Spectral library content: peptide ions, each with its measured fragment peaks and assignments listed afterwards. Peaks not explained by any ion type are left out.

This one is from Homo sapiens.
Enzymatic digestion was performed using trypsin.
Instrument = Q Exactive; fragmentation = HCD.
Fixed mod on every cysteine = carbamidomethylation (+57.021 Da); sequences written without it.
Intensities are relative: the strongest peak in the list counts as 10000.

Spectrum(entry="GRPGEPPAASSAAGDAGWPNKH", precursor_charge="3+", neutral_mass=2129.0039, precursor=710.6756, x=np.array([110.072,129.066,131.082,155.081,156.077,159.076,159.091,169.097,184.108,195.112,197.103,212.103,214.130,243.145,266.148,284.123,284.171,297.653,337.186,340.197,346.180,381.698,398.214,405.206,417.216,451.726,460.732,469.252,478.241,491.230,495.267,497.245,504.252,526.275,526.751,530.762,539.763,575.285,594.301,681.352,734.391,738.365,762.389,805.427,809.404,833.425,920.453,924.432,981.452,989.481,1007.490,1050.527,1052.490,1078.527,1123.525,1321.608]), height=np.array([2113,520,504,508,4802,902,3069,493,488,486,1470,3318,1151,1237,977,743,1091,2426,767,7607,2888,3298,612,840,4724,983,1880,967,861,732,10000,5708,948,723,693,2323,961,923,1705,801,1362,1370,3440,1586,1681,2815,1057,697,3342,1255,1070,1071,2416,919,977,851]), label=["imm. H","int(AG)","int(AS-CO)","int(PG)","y1","int(AS)","imm. W","int(PA)","int(PN-CO)","int(PP)","b2-NH3","int(PN)","b2","int(NK)","int(PPA)","int(PGE)","y2","b6++","int(PPAA)","int(PNK)","b7++","b8++","y3","y7++","b9++","b10-H2O++","b10++","a5","y4-NH3","y9++","y4","b5","b11++","int(WPNK)","y10++","b12-H2O++","b12++","b13++","b6","y5","a8","y6","b8","a9","y7","b9","b10","y8","y9","b11-H2O","b11","a12","y10","b12","y11","b15"])
Probability: 99%